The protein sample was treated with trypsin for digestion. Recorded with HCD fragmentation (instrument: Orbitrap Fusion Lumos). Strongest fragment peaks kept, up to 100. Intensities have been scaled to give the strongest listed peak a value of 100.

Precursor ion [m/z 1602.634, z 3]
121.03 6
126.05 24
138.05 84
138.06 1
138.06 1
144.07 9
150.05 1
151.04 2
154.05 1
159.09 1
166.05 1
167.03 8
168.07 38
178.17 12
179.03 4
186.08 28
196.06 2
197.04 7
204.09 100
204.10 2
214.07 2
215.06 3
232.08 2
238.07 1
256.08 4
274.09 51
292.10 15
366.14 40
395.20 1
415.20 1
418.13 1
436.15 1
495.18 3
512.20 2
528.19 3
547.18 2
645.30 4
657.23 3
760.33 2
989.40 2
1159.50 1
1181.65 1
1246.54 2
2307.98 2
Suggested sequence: no confident match
Precursor neutral mass: 4804.880 Da